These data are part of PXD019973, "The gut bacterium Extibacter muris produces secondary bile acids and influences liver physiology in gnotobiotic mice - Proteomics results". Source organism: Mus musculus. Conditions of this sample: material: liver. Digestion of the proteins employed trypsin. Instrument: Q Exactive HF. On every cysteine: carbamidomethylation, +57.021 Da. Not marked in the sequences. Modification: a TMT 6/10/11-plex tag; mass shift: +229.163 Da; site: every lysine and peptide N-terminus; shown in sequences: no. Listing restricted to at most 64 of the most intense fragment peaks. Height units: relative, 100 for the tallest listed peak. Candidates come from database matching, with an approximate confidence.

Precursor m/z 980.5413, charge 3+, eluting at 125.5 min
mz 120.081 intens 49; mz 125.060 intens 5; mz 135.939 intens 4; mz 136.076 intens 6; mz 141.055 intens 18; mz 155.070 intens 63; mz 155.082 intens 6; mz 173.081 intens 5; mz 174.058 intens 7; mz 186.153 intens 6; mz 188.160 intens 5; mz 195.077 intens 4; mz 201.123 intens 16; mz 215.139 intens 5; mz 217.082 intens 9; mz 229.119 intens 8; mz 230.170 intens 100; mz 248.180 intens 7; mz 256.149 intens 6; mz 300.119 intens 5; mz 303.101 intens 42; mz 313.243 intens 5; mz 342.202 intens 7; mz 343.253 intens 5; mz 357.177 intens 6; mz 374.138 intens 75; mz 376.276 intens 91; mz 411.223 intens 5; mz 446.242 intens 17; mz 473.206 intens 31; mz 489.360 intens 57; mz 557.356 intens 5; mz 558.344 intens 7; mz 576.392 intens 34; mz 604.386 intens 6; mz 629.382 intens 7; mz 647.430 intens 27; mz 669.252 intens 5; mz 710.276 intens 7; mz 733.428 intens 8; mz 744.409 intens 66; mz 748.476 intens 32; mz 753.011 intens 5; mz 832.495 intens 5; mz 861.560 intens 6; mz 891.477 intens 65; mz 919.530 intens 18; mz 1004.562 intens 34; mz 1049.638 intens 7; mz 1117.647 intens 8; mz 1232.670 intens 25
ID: LGSAADFLLDISETDLSTLTASIK
Match confidence: 99%
Alternatives: -
Mods: only the fixed ones | Chemical formula: C125[13C]8H221N27[15N]2O44 | Precursor error: -4.6 ppm | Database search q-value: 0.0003 | Observed mass: 2938.602 Da
Matched peaks:
m/z 230.17: tag ion
m/z 376.28: y1+
m/z 744.41: b6+
m/z 891.48: b7+
m/z 489.36: y2+
m/z 120.08: imm. F
m/z 1004.56: b8+
m/z 576.39: y3+
m/z 748.48: y5+
m/z 647.43: y4+
m/z 1232.67: b10+
m/z 201.12: int IS
m/z 217.08: int SE
m/z 1117.65: b9+
m/z 229.12: int LD
m/z 342.20: int LLD
m/z 629.38: b5+
m/z 1049.64: y8+
m/z 558.34: b4+
m/z 861.56: y6+
m/z 215.14: int TL
m/z 343.25: b1+